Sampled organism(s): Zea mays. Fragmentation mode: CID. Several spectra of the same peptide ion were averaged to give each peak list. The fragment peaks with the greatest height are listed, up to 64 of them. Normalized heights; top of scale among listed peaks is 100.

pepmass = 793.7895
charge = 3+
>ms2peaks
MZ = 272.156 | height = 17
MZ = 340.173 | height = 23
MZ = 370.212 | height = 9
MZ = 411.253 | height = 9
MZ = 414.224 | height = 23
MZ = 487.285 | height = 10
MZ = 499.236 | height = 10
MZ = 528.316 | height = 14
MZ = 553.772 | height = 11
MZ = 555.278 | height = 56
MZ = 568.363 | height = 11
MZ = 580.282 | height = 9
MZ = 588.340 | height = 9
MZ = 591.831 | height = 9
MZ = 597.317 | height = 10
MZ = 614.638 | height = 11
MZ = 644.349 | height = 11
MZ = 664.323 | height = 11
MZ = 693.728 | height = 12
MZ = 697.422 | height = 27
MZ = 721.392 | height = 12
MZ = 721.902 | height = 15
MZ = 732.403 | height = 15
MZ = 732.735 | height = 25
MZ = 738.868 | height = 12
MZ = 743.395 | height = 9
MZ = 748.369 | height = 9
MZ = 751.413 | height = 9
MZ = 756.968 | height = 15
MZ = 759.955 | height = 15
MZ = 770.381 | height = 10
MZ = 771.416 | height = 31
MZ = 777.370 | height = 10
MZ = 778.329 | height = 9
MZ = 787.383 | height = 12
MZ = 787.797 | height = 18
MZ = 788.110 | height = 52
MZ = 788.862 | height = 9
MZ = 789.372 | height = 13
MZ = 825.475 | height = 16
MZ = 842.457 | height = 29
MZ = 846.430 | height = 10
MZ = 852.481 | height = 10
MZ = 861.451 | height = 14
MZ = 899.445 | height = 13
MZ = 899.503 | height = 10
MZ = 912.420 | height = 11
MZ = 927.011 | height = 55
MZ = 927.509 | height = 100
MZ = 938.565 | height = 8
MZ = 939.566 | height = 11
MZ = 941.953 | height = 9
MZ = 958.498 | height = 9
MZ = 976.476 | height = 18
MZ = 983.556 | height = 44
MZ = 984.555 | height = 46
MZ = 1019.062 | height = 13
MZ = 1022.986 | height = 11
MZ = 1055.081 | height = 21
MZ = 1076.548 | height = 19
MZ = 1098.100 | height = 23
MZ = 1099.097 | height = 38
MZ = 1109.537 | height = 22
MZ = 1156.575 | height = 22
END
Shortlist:
1) LASAALGLQLRPLVDLTC(+57.02)GALAR	98%
Chemical formula: C104H183N31O30S
Monoisotopic mass: 2378.3468 Da
Backbone bonds with an ion: 12 of 22
Order taken from the database: L1-A2, G7-L8, R11-V14, T17-C18, G19-R23
Marked peaks: 487.285 = y5, 748.369 = y7, 861.451 = y8, 976.476 = y9, 721.392 = y13^2+, 927.011 = y17^2+, 983.556 = y18^2+, 1019.062 = y19^2+, 1098.100 = y21^2+, 732.403 = y21^3+, 272.156 = b3, 414.224 = b5, 697.422 = b8, 825.475 = b9, 938.565 = b10, 759.955 = b15^2+, 958.498 = y9-H2O, 751.413 = b15-NH3^2+, 787.797 = precursor-H2O^3+, 788.110 = precursor-NH3^3+, 721.902 = y13^2+ isotope, 732.735 = y21^3+ isotope, 927.509 = y17^2+ isotope